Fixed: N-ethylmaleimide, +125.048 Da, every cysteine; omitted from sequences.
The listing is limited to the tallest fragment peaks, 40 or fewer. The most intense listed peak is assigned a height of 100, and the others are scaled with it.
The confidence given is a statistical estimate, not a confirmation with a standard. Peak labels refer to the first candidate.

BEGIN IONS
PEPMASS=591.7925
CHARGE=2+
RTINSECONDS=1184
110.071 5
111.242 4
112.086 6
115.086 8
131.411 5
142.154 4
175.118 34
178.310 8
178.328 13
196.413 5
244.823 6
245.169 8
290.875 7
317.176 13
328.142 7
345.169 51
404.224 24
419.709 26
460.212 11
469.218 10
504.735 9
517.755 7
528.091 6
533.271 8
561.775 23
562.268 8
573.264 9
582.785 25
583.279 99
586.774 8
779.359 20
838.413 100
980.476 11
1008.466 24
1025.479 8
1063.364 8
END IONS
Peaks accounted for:
175.12: y1
404.22: y4
533.27: y5
838.41: y8
419.71: y8^2
345.17: b3
779.36: b7
469.22: b9^2
1008.47: b10
504.74: b10^2
517.76: y10-NH3^2
328.14: b3-NH3
460.21: b9-H2O^2
317.18: a3
980.48: a10
582.79: precursor-H2O^2
583.28: precursor-NH3^2
110.07: imm H
112.09: imm R-NH3
Best match: MGRPAHESAAR
ID confidence: 99%
Mass error: -1.6 ppm
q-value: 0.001
Order not shown by the fragments: M1-R3, P4-H6, S8-A9

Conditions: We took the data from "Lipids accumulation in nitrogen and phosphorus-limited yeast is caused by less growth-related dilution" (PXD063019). The study covers Yarrowia lipolytica and Rhodotorula toruloides. Sample details: strain: IFO0880; material: cells; method: label-free data-dependent acquisition, Orbitrap Fusion Lumos. Digest: trypsin. Precursors were fragmented using HCD.